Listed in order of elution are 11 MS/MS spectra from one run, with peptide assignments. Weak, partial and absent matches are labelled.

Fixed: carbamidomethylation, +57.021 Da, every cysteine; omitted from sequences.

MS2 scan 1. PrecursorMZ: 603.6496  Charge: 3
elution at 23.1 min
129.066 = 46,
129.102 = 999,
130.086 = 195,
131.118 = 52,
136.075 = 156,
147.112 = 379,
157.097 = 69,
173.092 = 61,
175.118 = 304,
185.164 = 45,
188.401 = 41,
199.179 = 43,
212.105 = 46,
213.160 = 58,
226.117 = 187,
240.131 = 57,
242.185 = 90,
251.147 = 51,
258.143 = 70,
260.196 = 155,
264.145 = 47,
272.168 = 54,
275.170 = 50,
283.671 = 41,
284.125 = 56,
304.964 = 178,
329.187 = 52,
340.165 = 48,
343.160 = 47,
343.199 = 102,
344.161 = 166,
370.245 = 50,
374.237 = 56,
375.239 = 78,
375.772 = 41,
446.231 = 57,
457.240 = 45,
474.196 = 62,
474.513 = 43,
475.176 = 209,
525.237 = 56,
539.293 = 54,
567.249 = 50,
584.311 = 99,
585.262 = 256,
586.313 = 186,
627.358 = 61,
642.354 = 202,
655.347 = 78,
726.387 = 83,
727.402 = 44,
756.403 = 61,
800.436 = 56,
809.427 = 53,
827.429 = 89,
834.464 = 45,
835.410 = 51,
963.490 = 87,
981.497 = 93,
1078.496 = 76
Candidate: REVAQAATPQNPVNQGK via the M+1 peak, 95%
Calculated mass: 1806.9337 Da | Bond coverage: 8 of 16 | Measured neutral mass: 1807.927 Da (M+1 peak)
Ion assignments:
m/z 129.102: y1-H2O
m/z 147.112: y1
m/z 642.354: y6
m/z 130.086: y1-NH3
m/z 584.311: b5
m/z 981.497: y9
m/z 827.429: b8
m/z 726.387: b7
m/z 655.347: b6
m/z 627.358: a6
m/z 756.403: y7
m/z 446.231: y4
m/z 809.427: b8-H2O

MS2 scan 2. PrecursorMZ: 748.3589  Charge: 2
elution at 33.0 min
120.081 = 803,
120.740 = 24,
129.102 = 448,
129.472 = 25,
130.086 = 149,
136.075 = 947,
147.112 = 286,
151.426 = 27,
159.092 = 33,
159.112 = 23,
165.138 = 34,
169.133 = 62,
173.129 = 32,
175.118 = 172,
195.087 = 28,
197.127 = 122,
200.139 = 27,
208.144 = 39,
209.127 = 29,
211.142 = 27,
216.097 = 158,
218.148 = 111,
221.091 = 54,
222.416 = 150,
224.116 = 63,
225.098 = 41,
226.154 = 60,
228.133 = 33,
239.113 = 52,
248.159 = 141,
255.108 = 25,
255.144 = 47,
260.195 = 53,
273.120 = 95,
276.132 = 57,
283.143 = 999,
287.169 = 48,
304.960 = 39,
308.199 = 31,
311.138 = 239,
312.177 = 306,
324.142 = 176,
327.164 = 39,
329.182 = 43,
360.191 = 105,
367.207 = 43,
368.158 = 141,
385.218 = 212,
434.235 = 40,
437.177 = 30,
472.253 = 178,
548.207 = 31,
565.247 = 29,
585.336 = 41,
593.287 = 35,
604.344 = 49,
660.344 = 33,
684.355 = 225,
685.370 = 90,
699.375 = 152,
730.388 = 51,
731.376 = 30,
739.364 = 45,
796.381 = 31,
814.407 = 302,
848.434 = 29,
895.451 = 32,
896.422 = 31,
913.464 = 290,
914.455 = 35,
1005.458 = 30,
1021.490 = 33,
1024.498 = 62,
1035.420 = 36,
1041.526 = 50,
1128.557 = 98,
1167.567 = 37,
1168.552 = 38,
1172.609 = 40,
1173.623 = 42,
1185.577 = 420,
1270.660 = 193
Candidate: FYGSQVN[Deamidated]NISHTK, 98%
Calculated mass: 1494.7103 Da | Bond coverage: 11 of 12 | Measured neutral mass: 1494.703 Da
Ion assignments:
m/z 283.143: a2
m/z 136.075: immonium Y
m/z 120.081: immonium F
m/z 129.102: y1-H2O
m/z 1185.577: y11
m/z 814.407: y7
m/z 913.464: y8
m/z 147.112: y1
m/z 311.138: b2
m/z 385.218: y3
m/z 472.253: y4
m/z 216.097: int SQ
m/z 699.375: y6
m/z 130.086: y1-NH3
m/z 368.158: b3
m/z 248.159: y2
m/z 1128.557: y10
m/z 273.120: int GSQ
m/z 1024.498: y9-NH3
m/z 221.091: int YG
m/z 239.113: int HT
m/z 1041.526: y9
m/z 739.364: precursor-H2O++
m/z 367.207: y3-H2O
m/z 225.098: int SH
m/z 585.336: y5
m/z 1168.552: y11-NH3
m/z 1167.567: y11-H2O
m/z 593.287: y11++
m/z 228.133: int QV
m/z 895.451: y8-H2O
m/z 796.381: y7-H2O
m/z 437.177: b4-H2O
m/z 565.247: b5-H2O
m/z 200.139: int QV-CO
m/z 255.108: int GSQ-H2O

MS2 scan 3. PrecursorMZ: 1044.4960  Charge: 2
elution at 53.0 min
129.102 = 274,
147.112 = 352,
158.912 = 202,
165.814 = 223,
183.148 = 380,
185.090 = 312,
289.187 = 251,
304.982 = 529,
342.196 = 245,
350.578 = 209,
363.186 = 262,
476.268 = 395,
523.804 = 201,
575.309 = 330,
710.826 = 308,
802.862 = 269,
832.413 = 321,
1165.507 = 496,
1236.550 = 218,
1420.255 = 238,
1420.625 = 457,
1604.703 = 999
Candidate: VSSPLPSPSAMSDAAN[Deamidated]SQAAAK, 85%
Calculated mass: 2086.9841 Da | Bond coverage: 8 of 21 | Measured neutral mass: 2086.977 Da
Ion assignments:
m/z 1604.703: y17
m/z 1165.507: y12
m/z 1420.625: y15
m/z 147.112: y1
m/z 575.309: y6
m/z 832.413: y9
m/z 185.090: int SP
m/z 710.826: y15++
m/z 129.102: y1-H2O
m/z 802.862: y17++
m/z 289.187: y3
m/z 1236.550: y13

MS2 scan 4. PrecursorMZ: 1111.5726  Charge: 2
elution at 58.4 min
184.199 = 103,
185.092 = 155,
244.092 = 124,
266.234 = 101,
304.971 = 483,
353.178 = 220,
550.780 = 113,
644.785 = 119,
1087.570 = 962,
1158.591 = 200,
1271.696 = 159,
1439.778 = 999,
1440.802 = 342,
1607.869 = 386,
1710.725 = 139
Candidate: QDVSPSPAPALAPASTSVEQLR via the M+1 peak, 90%
Calculated mass: 2220.1386 Da | Bond coverage: 5 of 21 | Measured neutral mass: 2221.131 Da (M+1 peak)
Ion assignments:
m/z 1439.778: y14
m/z 1087.570: y10
m/z 1607.869: y16
m/z 353.178: int PSPA
m/z 1271.696: y12
m/z 185.092: int SP
m/z 244.092: b2

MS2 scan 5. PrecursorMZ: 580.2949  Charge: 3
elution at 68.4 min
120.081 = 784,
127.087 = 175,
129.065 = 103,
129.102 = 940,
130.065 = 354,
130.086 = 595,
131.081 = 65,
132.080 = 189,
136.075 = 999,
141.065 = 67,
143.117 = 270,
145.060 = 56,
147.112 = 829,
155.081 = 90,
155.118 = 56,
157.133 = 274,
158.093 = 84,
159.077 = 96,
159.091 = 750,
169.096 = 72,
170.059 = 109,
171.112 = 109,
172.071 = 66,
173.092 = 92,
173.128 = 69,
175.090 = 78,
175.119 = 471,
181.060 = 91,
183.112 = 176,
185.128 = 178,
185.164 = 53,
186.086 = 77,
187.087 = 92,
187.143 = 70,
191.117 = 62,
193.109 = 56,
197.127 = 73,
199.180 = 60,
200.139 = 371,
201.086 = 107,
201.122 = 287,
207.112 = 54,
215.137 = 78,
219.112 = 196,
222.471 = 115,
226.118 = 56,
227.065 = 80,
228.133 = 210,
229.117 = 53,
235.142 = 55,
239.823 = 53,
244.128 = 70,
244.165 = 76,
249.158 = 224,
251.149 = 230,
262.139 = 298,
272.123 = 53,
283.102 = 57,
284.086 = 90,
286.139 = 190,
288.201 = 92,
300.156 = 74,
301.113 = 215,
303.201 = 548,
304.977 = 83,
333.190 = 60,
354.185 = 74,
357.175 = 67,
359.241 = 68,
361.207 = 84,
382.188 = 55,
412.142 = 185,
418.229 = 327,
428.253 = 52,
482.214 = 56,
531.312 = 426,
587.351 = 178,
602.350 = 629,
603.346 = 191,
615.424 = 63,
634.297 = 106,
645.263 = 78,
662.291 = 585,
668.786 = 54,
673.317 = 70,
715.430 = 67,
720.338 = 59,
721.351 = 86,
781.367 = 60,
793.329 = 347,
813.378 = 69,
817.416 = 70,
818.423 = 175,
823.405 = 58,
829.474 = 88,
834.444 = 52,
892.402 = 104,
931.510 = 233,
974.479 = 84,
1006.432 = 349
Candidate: EN[Deamidated]GQLHMVNLALDGVK, 65%; alternatively ENGQ[Deamidated]LHMVNLALDGVK, 20%
Measured neutral mass: 1737.863 Da
Ion assignments under the best match:
m/z 129.102: y1-H2O
m/z 147.112: y1
m/z 602.350: y6
m/z 130.086: y1-NH3
m/z 662.291: b6-H2O
m/z 303.201: y3
m/z 531.312: y5
m/z 1006.432: b9-H2O
m/z 793.329: b7-H2O
m/z 418.229: y4
m/z 301.113: int N[Deamidated]GQ
m/z 286.139: int LDG
m/z 412.142: b4-H2O
m/z 892.402: b8-H2O
m/z 284.086: b3-H2O
m/z 829.474: y8
m/z 227.065: b2-H2O
m/z 300.156: int ALD
m/z 357.175: int ALDG
m/z 715.430: y7
m/z 482.214: int HMVN
m/z 382.188: int LHM
m/z 272.123: int DGV

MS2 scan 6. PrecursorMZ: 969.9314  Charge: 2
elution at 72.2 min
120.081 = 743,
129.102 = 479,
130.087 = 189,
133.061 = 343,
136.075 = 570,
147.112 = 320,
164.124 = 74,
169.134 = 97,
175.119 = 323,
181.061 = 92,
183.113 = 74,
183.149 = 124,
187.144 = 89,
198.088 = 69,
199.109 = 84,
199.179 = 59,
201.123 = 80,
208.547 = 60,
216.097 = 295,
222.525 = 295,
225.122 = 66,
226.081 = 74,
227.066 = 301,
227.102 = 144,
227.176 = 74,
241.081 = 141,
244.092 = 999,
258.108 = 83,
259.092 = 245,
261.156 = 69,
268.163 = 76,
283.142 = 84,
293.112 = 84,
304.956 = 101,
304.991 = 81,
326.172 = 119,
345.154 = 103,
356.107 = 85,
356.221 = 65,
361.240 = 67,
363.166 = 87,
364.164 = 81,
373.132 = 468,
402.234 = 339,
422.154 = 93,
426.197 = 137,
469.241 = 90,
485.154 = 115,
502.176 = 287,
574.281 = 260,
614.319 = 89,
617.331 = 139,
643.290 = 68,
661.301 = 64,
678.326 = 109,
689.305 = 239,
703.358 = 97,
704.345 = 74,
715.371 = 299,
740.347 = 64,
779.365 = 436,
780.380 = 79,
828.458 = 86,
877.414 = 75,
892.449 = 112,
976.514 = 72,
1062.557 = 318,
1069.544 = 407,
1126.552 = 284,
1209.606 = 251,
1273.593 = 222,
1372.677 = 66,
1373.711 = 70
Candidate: DQEEYFSFITQQQM[Oxidation]K via the M+1 peak, 99%
Calculated mass: 1936.8513 Da | Bond coverage: 8 of 14 | Measured neutral mass: 1937.848 Da (M+1 peak)
Ion assignments:
m/z 244.092: b2
m/z 120.081: immonium F
m/z 136.075: immonium Y
m/z 129.102: y1-H2O
m/z 373.132: b3
m/z 779.365: y6
m/z 147.112: y1
m/z 1062.557: y9-CH4SO
m/z 227.066: b2-NH3
m/z 715.371: y6-CH4SO
m/z 216.097: a2
m/z 502.176: b4
m/z 1126.552: y9
m/z 259.092: int EE
m/z 130.087: y1-NH3
m/z 241.081: int EE-H2O
m/z 485.154: b4-NH3
m/z 892.449: y7
m/z 678.326: y5
m/z 422.154: int EEY
m/z 614.319: y5-CH4SO
m/z 828.458: y7-CH4SO
m/z 356.107: b3-NH3
m/z 293.112: int EY
m/z 258.108: int QE
m/z 226.081: b2-H2O
m/z 1372.677: y11-CH4SO
m/z 661.301: y5-NH3

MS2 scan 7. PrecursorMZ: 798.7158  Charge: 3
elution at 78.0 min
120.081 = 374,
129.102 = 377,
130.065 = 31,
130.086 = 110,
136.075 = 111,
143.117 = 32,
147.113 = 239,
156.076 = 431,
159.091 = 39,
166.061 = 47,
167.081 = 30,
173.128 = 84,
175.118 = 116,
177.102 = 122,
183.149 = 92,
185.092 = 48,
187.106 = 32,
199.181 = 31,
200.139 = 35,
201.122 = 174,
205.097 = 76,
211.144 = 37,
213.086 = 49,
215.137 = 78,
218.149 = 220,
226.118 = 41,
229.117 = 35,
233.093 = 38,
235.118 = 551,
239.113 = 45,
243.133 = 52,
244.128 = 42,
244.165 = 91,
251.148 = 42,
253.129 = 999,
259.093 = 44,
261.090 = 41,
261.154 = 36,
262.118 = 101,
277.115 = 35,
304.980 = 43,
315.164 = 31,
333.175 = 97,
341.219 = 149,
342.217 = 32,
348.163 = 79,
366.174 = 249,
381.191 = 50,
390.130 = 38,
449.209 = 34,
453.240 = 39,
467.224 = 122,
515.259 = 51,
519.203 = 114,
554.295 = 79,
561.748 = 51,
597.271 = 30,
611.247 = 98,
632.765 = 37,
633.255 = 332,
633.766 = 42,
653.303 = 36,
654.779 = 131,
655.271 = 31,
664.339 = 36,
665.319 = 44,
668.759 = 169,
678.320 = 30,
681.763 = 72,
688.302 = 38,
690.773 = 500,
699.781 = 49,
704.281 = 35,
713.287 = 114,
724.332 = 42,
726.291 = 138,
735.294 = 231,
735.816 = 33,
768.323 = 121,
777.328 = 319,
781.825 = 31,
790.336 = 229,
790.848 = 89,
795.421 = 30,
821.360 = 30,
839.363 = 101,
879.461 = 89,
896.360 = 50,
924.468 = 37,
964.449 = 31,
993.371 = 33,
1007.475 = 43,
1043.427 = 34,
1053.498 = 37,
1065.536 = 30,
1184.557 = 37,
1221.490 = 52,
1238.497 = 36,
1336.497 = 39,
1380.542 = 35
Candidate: DLHTWADKLEMEEIQTSLPH via the M+1 peak, 99%
Calculated mass: 2392.1369 Da | Bond coverage: 14 of 19 | Measured neutral mass: 2393.126 Da (M+1 peak)
Ion assignments:
m/z 253.129: y2
m/z 235.118: y2-H2O
m/z 156.076: y1
m/z 366.174: b3
m/z 201.122: a2
m/z 467.224: b4
m/z 839.363: b7
m/z 790.848: b13-H2O++
m/z 348.163: b3-H2O
m/z 554.295: y5
m/z 665.319: y6-NH3
m/z 724.332: b6
m/z 453.240: y4
m/z 159.091: immonium W
m/z 390.130: int EME
m/z 924.468: y8
m/z 1184.557: y10
m/z 1053.498: y9
m/z 664.339: y6-H2O
m/z 653.303: b5
m/z 229.117: b2
m/z 449.209: b4-H2O
m/z 315.164: int ADK
m/z 795.421: y7
m/z 821.360: b7-H2O

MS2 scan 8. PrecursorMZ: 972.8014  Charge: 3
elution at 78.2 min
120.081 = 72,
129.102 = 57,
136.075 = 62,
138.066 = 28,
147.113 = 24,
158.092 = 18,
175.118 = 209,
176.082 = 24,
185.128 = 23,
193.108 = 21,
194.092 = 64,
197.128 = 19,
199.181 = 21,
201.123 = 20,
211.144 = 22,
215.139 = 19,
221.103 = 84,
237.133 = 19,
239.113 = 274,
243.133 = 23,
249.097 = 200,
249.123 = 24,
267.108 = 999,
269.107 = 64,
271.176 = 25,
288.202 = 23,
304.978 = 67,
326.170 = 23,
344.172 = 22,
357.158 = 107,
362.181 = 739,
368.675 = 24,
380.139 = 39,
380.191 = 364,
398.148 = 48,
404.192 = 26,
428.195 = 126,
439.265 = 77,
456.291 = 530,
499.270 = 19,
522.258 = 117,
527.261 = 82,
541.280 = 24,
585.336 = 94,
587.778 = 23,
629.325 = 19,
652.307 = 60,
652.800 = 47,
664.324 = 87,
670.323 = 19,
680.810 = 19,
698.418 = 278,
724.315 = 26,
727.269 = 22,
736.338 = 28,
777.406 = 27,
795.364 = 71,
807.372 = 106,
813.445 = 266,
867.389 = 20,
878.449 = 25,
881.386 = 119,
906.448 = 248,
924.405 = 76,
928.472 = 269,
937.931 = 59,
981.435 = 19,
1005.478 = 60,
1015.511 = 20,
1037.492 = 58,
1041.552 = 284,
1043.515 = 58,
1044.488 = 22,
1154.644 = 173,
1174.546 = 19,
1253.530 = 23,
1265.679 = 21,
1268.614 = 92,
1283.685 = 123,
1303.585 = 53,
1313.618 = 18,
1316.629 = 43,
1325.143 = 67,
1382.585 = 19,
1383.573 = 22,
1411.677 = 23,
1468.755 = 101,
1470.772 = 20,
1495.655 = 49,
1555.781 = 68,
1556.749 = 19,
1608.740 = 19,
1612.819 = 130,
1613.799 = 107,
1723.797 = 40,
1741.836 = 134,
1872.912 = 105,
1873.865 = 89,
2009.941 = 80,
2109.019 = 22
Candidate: HELPMQAVHMEGSGQELLDDLEPALR via the M+1 peak, 99%
Calculated mass: 2914.3953 Da | Bond coverage: 20 of 25 | Measured neutral mass: 2915.382 Da (M+1 peak)
Ion assignments:
m/z 267.108: b2
m/z 362.181: b3-H2O
m/z 456.291: y4
m/z 380.191: b3
m/z 1041.552: y9
m/z 698.418: y6
m/z 239.113: a2
m/z 928.472: y8
m/z 813.445: y7
m/z 906.448: b8
m/z 175.118: y1
m/z 249.097: b2-H2O
m/z 1154.644: y10
m/z 1741.836: y16
m/z 1612.819: y15
m/z 428.195: int PMQA
m/z 1283.685: y11
m/z 881.386: b16++
m/z 522.258: b9++
m/z 357.158: int PMQ
m/z 807.372: b7
m/z 1872.912: y17
m/z 1468.755: y13
m/z 585.336: y5
m/z 1268.614: y23++
m/z 664.324: int PMQAVH
m/z 527.261: int PMQAV
m/z 2009.941: y18
m/z 439.265: y4-NH3
m/z 1555.781: y14
m/z 1325.143: y24++
m/z 269.107: int HM
m/z 1005.478: y18++
m/z 652.307: b11++
m/z 937.931: b17++
m/z 1043.515: b9
m/z 1303.585: b11
m/z 398.148: int HME
m/z 1316.629: y24-NH3++
m/z 380.139: int HME-H2O
m/z 736.338: b6
m/z 404.192: b7++
m/z 724.315: b13++
m/z 878.449: a8
m/z 271.176: y2-NH3
m/z 368.675: b6++
m/z 587.778: b10++
m/z 185.128: int AL
m/z 243.133: int EL
m/z 288.202: y2
m/z 2109.019: y19
m/z 211.144: int LP
m/z 1265.679: y11-H2O
m/z 1015.511: a9
m/z 1174.546: b10
m/z 237.133: int VH
m/z 680.810: b12++
m/z 215.139: int EL-CO
m/z 158.092: y1-NH3

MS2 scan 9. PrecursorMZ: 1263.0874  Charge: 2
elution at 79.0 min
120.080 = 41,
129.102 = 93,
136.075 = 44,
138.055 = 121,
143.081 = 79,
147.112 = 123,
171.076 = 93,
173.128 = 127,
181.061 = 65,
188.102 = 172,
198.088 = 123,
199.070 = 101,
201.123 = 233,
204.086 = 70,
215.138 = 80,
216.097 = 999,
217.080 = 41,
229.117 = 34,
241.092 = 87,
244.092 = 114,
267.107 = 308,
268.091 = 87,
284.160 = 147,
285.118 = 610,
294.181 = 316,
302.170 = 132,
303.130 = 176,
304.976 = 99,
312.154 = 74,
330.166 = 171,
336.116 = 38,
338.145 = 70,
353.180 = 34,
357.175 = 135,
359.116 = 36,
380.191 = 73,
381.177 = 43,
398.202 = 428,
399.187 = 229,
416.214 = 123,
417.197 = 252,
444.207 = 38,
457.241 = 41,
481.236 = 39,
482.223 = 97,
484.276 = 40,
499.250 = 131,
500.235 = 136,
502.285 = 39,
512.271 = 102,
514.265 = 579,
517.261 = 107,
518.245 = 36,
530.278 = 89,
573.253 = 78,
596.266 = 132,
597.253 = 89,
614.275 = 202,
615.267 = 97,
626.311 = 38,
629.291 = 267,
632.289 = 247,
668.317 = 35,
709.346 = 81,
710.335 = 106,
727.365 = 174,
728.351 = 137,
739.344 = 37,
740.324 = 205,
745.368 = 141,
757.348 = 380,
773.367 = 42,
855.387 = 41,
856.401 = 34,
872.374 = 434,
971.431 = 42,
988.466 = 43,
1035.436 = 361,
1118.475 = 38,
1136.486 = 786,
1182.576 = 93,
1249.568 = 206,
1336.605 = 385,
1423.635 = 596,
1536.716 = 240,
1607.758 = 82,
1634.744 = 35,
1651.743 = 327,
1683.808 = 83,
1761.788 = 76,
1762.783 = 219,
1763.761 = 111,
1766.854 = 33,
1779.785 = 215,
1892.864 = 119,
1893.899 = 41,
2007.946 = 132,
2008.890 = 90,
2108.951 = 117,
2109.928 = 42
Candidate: NTSLTDIQDLSSITYDQDGYFK via the M+1 peak, 99%
Calculated mass: 2523.1653 Da | Bond coverage: 20 of 21 | Measured neutral mass: 2524.160 Da (M+1 peak)
Ion assignments:
m/z 216.097: b2
m/z 1136.486: y9
m/z 285.118: b3-H2O
m/z 1423.635: y12
m/z 514.265: y4
m/z 872.374: y7
m/z 398.202: b4-H2O
m/z 1336.605: y11
m/z 757.348: y6
m/z 1035.436: y8
m/z 1651.743: y14
m/z 294.181: y2
m/z 629.291: y5
m/z 417.197: int SLTD
m/z 632.289: b6
m/z 1536.716: y13
m/z 201.123: int SL
m/z 399.187: b4-NH3
m/z 1762.783: y15-NH3
m/z 1779.785: y15
m/z 1249.568: y10
m/z 740.324: y6-NH3
m/z 614.275: b6-H2O
m/z 303.130: b3
m/z 727.365: b7-H2O
m/z 188.102: a2
m/z 330.166: int LTD
m/z 284.160: int TSL-H2O
m/z 745.368: b7
m/z 728.351: b7-NH3
m/z 500.235: b5-NH3
m/z 357.175: int DIQ
m/z 302.170: int TSL
m/z 499.250: b5-H2O
m/z 173.128: int SL-CO
m/z 147.112: y1
m/z 198.088: b2-H2O
m/z 416.214: b4
m/z 1892.864: y16
m/z 2108.951: y18
m/z 244.092: int QD
m/z 517.261: b5
m/z 199.070: b2-NH3
m/z 615.267: b6-NH3
m/z 129.102: y1-H2O
m/z 215.138: int LT
m/z 1761.788: y15-H2O
m/z 312.154: int LTD-H2O
m/z 136.075: immonium Y
m/z 988.466: b9
m/z 971.431: b9-NH3
m/z 217.080: int TD
m/z 457.241: y3
m/z 120.080: immonium F
m/z 336.116: int DGY
m/z 444.207: int QDLS
m/z 1118.475: y9-H2O
m/z 739.344: y6-H2O
m/z 359.116: int DQD
m/z 229.117: int DI
m/z 856.401: b8-NH3

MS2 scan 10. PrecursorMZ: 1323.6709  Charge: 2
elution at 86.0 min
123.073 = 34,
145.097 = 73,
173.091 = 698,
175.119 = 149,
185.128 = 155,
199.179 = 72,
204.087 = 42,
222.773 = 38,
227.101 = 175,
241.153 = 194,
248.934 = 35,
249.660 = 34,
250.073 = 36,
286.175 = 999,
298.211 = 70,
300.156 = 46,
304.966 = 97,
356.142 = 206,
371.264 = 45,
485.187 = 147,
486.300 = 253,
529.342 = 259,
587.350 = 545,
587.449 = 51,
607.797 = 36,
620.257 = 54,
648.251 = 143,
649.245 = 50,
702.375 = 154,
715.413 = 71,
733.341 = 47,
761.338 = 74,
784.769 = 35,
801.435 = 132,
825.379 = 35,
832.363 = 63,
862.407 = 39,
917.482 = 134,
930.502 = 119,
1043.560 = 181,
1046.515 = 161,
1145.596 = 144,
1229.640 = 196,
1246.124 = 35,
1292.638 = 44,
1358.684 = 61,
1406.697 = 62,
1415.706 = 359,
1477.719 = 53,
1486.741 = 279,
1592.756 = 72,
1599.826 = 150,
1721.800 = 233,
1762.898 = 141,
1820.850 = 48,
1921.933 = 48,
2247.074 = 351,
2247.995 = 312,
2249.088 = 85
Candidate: TALIPEEEYLAGEWLEVDTPLTR via the M+1 peak, 99%
Calculated mass: 2644.3272 Da | Bond coverage: 15 of 22 | Measured neutral mass: 2645.327 Da (M+1 peak)
Ion assignments:
m/z 286.175: b3
m/z 173.091: b2
m/z 587.350: y5
m/z 1415.706: y12
m/z 2247.074: y19
m/z 1486.741: y13
m/z 486.300: y4
m/z 356.142: int PEE
m/z 1229.640: y10
m/z 1043.560: y9
m/z 227.101: int PE
m/z 1046.515: b9
m/z 185.128: int AL
m/z 702.375: y6
m/z 1599.826: y14
m/z 175.119: y1
m/z 485.187: int PEEE
m/z 648.251: int PEEEY
m/z 1762.898: y15
m/z 801.435: y7
m/z 145.097: a2
m/z 298.211: int ALI
m/z 1358.684: y11

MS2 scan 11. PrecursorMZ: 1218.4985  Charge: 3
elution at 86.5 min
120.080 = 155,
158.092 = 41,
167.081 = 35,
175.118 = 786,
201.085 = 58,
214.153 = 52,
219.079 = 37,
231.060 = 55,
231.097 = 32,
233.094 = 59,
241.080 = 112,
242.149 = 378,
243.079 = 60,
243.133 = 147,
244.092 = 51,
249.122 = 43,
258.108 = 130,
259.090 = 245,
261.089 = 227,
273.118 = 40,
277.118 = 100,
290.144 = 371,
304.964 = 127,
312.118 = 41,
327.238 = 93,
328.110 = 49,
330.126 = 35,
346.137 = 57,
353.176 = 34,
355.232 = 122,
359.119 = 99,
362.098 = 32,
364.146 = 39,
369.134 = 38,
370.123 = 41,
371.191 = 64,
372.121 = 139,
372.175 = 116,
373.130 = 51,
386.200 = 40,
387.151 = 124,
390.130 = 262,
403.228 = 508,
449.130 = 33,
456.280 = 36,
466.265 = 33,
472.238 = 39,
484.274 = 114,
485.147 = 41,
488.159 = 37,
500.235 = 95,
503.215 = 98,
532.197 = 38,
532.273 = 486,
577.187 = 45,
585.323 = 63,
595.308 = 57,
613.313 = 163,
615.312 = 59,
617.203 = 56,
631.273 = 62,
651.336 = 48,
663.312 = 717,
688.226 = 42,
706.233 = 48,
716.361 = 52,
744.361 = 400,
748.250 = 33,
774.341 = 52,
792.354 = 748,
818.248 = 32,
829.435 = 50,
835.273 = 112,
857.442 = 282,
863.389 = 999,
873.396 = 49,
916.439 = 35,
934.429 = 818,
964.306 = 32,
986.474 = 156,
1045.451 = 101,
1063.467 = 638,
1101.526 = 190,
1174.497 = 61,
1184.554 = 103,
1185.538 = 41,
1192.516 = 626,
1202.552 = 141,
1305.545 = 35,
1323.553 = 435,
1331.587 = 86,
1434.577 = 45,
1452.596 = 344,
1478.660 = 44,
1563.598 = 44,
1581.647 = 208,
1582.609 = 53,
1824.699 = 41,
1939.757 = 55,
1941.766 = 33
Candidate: AGIIEEMLEDTFESM[Oxidation]DDQEEMEEAAEMEIDR via the M+2 peak, 99%
Calculated mass: 3650.4780 Da | Bond coverage: 24 of 30 | Measured neutral mass: 3652.474 Da (M+2 peak)
Ion assignments:
m/z 863.389: y7
m/z 934.429: y8
m/z 175.118: y1
m/z 792.354: y6
m/z 663.312: y5
m/z 1063.467: y9
m/z 1192.516: y10
m/z 403.228: y3
m/z 532.273: y4
m/z 1323.553: y11
m/z 744.361: b7
m/z 242.149: b3
m/z 290.144: y2
m/z 1452.596: y12
m/z 857.442: b8
m/z 390.130: int EEM
m/z 259.090: int EE
m/z 261.089: int EM
m/z 1581.647: y13
m/z 613.313: b6
m/z 986.474: b9
m/z 120.080: immonium F
m/z 243.133: int IE
m/z 1202.552: b11
m/z 372.121: int EEM-H2O
m/z 258.108: int QE
m/z 387.151: int QEE
m/z 355.232: b4
m/z 372.175: int IEE
m/z 484.274: b5
m/z 241.080: int EE-H2O
m/z 1184.554: b11-H2O
m/z 1045.451: y9-H2O
m/z 277.118: int FE
m/z 359.119: int DDQ
m/z 503.215: int IEEM
m/z 327.238: a4
m/z 585.323: a6
m/z 1174.497: y10-H2O
m/z 243.079: int EM-H2O
m/z 233.094: int EM-CO
m/z 201.085: int EA
m/z 595.308: b6-H2O
m/z 231.060: int DD
m/z 1939.757: y16
m/z 716.361: a7
m/z 214.153: a3
m/z 774.341: y6-H2O
m/z 244.092: int DQ
m/z 1434.577: y12-H2O
m/z 1478.660: b13
m/z 249.122: int TF
m/z 312.118: int EEA-H2O
m/z 158.092: y1-NH3
m/z 1824.699: y15
m/z 386.200: y3-NH3
m/z 273.118: y2-NH3
m/z 488.159: int DDQE
m/z 456.280: a5
m/z 1305.545: y11-H2O
m/z 330.126: int EEA
m/z 466.265: b5-H2O
m/z 231.097: int EE-CO

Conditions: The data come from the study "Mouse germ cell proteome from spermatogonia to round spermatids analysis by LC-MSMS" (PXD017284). The sample is from Mus musculus. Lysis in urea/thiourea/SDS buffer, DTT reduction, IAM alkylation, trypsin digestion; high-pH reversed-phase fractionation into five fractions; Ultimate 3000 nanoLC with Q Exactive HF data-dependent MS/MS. Recorded for this sample: material: male germ cells; fraction: fraction 2. Proteins were subjected to digestion with trypsin. The peptide ions were fragmented by HCD; the mass spectrometer was Q Exactive HF.